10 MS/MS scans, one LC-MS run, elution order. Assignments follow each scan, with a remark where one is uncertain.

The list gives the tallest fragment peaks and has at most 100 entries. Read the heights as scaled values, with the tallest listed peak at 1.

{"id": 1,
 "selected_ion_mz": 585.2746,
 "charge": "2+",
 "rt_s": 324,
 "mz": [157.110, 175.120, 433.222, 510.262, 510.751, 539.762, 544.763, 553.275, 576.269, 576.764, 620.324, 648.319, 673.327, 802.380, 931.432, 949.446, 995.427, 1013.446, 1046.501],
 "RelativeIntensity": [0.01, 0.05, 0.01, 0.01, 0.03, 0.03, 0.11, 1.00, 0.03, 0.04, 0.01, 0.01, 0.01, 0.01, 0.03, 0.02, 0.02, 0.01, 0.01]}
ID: RFESQM[Oxidation]AER
Conf.: 90%
Protein match: Lysine--tRNA ligase (lysS, A0A8S0W1U6)
Order taken from the database: F2-E3, S4-Q5, M6-E8
Fragment assignments:
157.110 y1-H2O
175.120 y1
433.222 b3
553.275 precursor-CH4SO(2+)
576.269 precursor-H2O(2+)
576.764 precursor-NH3(2+)
648.319 b5
673.327 y6-CH4SO
931.432 b8-CH4SO
949.446 y8-CH4SO
995.427 b8
1013.446 y8

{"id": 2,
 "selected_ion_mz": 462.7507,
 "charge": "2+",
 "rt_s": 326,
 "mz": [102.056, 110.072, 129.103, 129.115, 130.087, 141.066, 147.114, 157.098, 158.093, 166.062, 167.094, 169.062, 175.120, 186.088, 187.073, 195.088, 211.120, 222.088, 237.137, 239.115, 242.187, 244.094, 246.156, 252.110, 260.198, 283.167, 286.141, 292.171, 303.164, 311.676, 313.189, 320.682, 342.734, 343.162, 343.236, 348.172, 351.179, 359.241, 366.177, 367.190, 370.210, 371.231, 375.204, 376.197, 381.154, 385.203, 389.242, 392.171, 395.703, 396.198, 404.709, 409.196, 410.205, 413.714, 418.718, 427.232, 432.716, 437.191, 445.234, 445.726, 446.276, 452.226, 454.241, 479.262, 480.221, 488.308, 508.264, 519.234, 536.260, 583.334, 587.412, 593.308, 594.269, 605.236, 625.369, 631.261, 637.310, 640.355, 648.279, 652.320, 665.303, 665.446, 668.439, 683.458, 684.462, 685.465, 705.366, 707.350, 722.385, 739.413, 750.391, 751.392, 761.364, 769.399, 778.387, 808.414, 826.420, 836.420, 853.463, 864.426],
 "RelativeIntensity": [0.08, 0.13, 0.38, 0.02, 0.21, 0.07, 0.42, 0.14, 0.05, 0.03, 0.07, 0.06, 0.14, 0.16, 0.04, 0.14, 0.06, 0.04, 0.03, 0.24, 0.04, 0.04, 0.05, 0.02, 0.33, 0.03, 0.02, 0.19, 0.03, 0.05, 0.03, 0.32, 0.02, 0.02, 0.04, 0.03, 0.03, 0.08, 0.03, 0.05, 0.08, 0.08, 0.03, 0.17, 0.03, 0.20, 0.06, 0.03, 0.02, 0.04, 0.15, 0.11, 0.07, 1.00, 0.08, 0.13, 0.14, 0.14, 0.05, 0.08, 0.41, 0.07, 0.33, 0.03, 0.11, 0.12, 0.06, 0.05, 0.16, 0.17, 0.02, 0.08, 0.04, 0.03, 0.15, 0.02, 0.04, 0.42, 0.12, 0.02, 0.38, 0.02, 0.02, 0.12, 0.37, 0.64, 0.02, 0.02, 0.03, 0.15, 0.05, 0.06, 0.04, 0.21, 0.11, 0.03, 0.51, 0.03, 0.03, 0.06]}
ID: ANNHVEIK
Conf.: 99%
Protein match: 4Fe-4S ferredoxin-type iron-sulfur binding domain profile (DEACI_0620, A0A8S0WLE8)
Order taken from the database: none
Fragment assignments:
102.056 Imm-E
110.072 Imm-H
129.103 y1-H2O
130.087 y1-NH3
147.114 y1
158.093 a2
169.062 b2-NH3
186.088 b2
242.187 y2-H2O
260.198 y2
313.189 y5(2+)
351.179 internal NHV
366.177 internal HVE
370.210 y6(2+)
371.231 y3-H2O
389.242 y3
409.196 a4
418.718 y7-NH3(2+)
427.232 y7(2+)
437.191 b4
454.241 precursor-NH3(2+)
479.262 internal HVEI
480.221 internal NHVE
488.308 y4
508.264 a5
519.234 b5-NH3
536.260 b5
625.369 y5
637.310 a6
648.279 b6-NH3
665.303 b6
722.385 y6-NH3
739.413 y6
750.391 a7
761.364 b7-NH3
778.387 b7
853.463 y7

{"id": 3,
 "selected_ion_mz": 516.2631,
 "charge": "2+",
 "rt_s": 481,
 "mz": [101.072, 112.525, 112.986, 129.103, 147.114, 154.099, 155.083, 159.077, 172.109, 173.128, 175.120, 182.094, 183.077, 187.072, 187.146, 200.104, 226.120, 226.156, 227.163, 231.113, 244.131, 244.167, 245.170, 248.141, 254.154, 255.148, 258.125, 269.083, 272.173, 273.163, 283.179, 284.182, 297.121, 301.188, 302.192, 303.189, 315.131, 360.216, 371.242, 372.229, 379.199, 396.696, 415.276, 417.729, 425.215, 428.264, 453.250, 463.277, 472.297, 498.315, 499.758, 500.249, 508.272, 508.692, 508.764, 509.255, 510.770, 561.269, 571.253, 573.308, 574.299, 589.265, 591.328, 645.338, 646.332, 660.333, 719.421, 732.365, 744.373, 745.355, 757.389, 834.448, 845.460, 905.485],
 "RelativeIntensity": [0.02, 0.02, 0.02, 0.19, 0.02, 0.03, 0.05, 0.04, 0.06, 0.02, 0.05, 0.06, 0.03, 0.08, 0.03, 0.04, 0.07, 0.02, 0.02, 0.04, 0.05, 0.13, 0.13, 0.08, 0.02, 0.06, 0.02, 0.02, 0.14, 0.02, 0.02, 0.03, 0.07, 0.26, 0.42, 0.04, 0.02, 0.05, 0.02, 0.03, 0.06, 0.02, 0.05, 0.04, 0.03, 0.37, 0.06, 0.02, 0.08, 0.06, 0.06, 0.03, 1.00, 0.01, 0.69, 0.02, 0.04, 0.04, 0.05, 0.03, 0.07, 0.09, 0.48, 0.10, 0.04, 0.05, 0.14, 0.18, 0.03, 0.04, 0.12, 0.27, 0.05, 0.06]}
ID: GELSAQEAAR
Conf.: 90%
Protein match: DUF2089 domain-containing protein (DEACI_0704, A0A8S0Y1X3)
Order taken from the database: G1-E2, Q6-A9
Fragment assignments:
101.072 Imm-Q
159.077 a2
175.120 y1
187.072 b2
574.299 y5
645.338 y6
732.365 y7
845.460 y8

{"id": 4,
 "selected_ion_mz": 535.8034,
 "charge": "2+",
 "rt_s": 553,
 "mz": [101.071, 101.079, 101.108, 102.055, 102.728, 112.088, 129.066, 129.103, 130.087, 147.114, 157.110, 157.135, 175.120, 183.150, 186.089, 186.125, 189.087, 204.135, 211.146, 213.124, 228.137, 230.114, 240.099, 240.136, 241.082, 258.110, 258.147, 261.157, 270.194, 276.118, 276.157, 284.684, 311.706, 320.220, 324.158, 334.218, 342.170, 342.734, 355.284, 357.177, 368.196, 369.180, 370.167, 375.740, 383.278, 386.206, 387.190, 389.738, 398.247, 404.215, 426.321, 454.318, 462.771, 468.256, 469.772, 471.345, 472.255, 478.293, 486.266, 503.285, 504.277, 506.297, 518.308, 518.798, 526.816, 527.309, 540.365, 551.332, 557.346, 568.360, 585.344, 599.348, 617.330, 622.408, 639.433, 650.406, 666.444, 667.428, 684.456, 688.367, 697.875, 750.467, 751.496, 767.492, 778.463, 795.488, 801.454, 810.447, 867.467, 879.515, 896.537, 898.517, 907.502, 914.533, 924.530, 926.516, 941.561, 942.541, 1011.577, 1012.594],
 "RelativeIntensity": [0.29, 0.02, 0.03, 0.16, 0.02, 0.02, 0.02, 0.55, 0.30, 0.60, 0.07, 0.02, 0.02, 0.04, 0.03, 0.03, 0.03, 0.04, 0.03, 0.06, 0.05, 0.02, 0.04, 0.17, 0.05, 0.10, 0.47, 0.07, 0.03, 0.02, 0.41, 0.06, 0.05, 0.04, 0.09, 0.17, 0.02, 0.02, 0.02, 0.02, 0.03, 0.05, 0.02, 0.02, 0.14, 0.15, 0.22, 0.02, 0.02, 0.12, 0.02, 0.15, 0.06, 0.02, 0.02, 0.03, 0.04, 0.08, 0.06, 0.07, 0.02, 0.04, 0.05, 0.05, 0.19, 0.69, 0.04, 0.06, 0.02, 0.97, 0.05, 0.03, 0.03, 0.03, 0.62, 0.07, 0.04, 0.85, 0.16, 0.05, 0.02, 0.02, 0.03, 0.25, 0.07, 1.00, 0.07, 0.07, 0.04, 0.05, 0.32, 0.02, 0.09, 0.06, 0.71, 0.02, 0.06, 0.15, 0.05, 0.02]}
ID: DTVRLPQGGK
Conf.: 90%
Protein match: ADP-ribose pyrophosphatase (DEACI_2537, A0A8S0Y3I1)
Order taken from the database: T2-R4, P6-Q7
Fragment assignments:
101.071 Imm-Q
101.108 Imm-K
112.088 Imm-R-NH3
129.103 y1-H2O
130.087 y1-NH3
147.114 y1
186.125 y2-H2O
189.087 a2
204.135 y2
261.157 y3
469.772 y9-NH3(2+)
472.255 b4
478.293 y9(2+)
486.266 y5
557.346 a5
585.344 b5
599.348 y6
810.447 b7
867.467 b8
Further peaks fit a co-eluting peptide: RLLANVQEK, 2+, precursor 535.82. Ions: b2 270.194, y2 276.157, b3 383.278, y3 404.215, b4 454.318, y4 503.285, b5 568.360, y5 617.330, b6 667.428, y6 688.367, b7 795.488, y7 801.454, y8 914.533, b8 924.530

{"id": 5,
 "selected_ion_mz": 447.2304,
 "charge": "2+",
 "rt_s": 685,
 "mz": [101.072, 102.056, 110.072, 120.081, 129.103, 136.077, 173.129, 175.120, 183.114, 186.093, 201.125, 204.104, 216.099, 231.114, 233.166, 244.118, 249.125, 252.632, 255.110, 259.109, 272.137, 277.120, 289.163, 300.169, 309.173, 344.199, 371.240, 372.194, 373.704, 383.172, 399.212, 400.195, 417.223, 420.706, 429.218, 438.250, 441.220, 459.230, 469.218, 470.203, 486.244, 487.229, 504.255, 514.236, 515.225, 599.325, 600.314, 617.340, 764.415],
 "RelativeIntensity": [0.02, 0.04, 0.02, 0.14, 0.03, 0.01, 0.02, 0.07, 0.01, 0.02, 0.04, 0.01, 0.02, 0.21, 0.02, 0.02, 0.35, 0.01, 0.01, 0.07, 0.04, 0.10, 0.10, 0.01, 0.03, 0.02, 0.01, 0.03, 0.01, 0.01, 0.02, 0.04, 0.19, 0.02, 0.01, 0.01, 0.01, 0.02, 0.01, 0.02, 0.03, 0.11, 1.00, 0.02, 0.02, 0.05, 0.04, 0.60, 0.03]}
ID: none found

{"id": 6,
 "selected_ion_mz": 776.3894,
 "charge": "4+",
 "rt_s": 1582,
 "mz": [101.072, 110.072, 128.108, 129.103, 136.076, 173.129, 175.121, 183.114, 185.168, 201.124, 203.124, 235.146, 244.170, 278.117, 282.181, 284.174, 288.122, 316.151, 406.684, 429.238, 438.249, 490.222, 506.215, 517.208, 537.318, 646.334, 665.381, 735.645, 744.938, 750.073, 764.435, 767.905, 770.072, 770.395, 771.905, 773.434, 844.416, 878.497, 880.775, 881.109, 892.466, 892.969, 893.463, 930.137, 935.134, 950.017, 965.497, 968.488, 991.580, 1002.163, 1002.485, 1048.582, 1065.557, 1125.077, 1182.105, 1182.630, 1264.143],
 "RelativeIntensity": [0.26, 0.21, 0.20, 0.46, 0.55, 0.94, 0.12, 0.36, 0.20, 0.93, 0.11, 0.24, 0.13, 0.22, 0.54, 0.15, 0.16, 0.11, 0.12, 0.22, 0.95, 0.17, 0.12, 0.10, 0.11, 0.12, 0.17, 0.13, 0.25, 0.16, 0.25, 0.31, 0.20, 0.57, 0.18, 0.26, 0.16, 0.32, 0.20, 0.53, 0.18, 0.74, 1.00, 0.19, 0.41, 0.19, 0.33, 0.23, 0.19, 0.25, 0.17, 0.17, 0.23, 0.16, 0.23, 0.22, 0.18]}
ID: VTVYNYDGGSHDFVSKDLNLNVQVPGHK
Conf.: 90%
Protein match: Cupredoxin (DEACI_1112, A0A8S0W7A7)
Order taken from the database: V1-T2, N5-Y6, G8-N19, P25-G26, H27-K28
Fragment assignments:
101.072 Imm-Q
110.072 Imm-H
129.103 y1-H2O
136.076 Imm-Y
173.129 a2
183.114 b2-H2O
201.124 b2
282.181 b3-H2O
284.174 y2
438.249 y4
537.318 y5
665.381 y6
750.073 y21(3+)
764.435 y7
771.905 precursor-H2O(4+)
878.497 y8
880.775 y24(3+)
881.109 y24(3+) M+1
935.134 y25(3+)
991.580 y9
1182.105 y22(2+)

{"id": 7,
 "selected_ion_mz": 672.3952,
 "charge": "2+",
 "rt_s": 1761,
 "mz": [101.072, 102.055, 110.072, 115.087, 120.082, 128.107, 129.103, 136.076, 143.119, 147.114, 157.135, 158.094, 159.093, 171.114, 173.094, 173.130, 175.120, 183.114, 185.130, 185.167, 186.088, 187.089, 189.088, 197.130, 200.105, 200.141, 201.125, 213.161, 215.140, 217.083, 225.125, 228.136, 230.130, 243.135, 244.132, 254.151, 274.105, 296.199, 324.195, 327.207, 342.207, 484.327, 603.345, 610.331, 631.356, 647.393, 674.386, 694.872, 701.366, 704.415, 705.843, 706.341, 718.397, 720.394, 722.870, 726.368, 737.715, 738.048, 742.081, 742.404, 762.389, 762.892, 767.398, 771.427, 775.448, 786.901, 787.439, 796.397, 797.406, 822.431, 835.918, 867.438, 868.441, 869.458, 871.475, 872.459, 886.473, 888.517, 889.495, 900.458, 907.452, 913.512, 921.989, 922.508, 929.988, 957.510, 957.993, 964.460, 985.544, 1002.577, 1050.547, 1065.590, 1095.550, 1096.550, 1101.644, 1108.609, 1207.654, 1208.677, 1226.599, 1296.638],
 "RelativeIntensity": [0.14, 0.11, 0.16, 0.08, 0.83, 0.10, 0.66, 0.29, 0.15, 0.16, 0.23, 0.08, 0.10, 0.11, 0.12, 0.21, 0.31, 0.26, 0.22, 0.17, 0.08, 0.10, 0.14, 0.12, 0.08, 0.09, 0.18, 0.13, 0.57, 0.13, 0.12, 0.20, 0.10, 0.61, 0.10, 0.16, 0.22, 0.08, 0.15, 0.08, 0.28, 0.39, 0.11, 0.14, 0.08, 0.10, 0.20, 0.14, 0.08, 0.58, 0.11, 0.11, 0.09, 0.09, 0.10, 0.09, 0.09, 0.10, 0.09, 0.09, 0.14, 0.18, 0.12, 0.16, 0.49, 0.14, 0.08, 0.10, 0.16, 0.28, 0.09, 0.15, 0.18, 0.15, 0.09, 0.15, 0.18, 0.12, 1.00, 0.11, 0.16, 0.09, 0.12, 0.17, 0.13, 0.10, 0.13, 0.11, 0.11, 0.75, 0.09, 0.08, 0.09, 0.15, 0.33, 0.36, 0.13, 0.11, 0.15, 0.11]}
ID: EIVLNAGYPLVR
Conf.: 99%
Protein match: Nuclease SbcCD subunit D (sbcD, A0A8S0WEC3)
Order taken from the database: E1-I2, L10-V11
Fragment assignments:
102.055 a1
136.076 Imm-Y
158.094 y1-NH3
175.120 y1
215.140 a2
225.125 b2-H2O
243.135 b2
324.195 b3-H2O
327.207 internal VLN
342.207 b3
484.327 y4
647.393 y5
704.415 y6
775.448 y7
872.459 y8-NH3
889.495 y8
957.510 b9
985.544 y9-NH3
1002.577 y9
1101.644 y10

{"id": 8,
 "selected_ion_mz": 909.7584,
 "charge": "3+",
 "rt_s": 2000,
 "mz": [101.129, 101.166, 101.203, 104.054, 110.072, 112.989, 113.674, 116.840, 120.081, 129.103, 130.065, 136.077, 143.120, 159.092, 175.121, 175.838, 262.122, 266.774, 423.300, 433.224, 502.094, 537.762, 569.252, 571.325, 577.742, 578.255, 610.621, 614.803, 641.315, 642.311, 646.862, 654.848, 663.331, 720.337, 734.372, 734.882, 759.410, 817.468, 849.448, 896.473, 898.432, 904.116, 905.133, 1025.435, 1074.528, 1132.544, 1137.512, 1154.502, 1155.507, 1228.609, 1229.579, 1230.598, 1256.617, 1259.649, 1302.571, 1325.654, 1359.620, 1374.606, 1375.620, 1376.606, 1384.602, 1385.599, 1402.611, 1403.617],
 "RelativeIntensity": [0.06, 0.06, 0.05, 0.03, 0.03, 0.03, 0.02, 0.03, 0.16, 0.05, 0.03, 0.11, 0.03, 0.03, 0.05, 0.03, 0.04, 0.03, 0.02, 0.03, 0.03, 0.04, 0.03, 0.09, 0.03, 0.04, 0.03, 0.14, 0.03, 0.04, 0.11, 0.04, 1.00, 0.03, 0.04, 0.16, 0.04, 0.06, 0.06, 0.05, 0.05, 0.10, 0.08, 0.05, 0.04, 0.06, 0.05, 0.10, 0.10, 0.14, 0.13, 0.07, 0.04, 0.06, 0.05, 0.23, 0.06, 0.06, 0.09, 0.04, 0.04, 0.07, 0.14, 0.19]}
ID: YFREDWQEFTPPGPENYPELGR
Conf.: 90%
Protein match: FtsK gamma domain protein (DEACI_2087, A0A8S0X574)
Order taken from the database: Y1-Q7, F9-T10, P12-G13, P14-N16, P18-G21
Fragment assignments:
120.081 Imm-F
136.077 Imm-Y
159.092 Imm-W
175.121 y1
433.224 internal FRE
537.762 y9(2+)
571.325 y5
577.742 b8(2+)
614.803 y11(2+)
663.331 y12(2+)
734.372 y6
1025.435 b7
1074.528 y9
1154.502 b8
1155.507 b8 M+1
1228.609 y11
1325.654 y12
1384.602 b10-H2O
1385.599 b10-NH3
1402.611 b10
1403.617 b10 M+1

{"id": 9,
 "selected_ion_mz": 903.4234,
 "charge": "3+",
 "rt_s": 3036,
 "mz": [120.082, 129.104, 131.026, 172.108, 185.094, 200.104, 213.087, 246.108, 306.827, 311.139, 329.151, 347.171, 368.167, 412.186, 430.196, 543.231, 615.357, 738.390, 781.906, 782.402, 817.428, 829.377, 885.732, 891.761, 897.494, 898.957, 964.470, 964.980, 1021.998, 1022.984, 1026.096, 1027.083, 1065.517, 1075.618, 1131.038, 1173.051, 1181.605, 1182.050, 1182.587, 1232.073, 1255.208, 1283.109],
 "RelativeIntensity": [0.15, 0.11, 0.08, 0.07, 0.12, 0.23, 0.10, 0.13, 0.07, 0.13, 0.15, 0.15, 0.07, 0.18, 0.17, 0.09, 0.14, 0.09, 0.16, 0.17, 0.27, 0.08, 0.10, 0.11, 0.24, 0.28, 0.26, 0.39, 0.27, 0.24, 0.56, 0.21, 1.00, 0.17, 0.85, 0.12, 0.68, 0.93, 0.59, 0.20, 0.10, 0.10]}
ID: SGTTTMSDMYASMDRVAEAVLSAGTR
Conf.: 90%
Protein match: 5-methylthioadenosine/S-adenosylhomocysteine deaminase (mtaD, A0A8S0W4Z5)
Order taken from the database: S1-T3, M13-D14, R15-R26
Fragment assignments:
246.108 b3
329.151 b4-H2O
430.196 b5-H2O
615.357 y12(2+)
738.390 y14(2+)
781.906 y15(2+)
782.402 y15(2+) M+1
817.428 y16(2+)
898.957 y17(2+)
964.470 y18(2+)
964.980 y18(2+) M+1
1021.998 y19(2+)
1065.517 y20(2+)
1131.038 y21(2+)
1173.051 y22-NH3(2+)
1232.073 y23(2+)

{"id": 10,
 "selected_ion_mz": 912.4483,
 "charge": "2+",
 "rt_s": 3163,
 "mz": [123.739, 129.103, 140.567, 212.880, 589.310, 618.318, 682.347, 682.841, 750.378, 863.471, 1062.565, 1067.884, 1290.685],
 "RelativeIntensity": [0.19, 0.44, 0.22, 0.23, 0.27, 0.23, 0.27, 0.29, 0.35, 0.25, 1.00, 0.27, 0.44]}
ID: AEGFEDIAQLFEEVAR
Conf.: 90%
Protein match: Ferritin- like diiron domain protein (DEACI_0923, A0A8S0WWG6)
Order taken from the database: A1-E5, D6-I7, A8-Q9, F11-R16
Fragment assignments:
750.378 y6
863.471 y7
1062.565 y9
1290.685 y11

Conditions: The specimen is from Acididesulfobacillus acetoxydans. The sample: strain: DSM 29876; material: cells; medium: anoxic basal medium with glycerol and yeast extract; time: mid-exponential phase; treatment: nitrate as electron acceptor (20 mM nitrate). Cleaved with trypsin. Which instrument and fragmentation? Orbitrap Exploris 480 and HCD.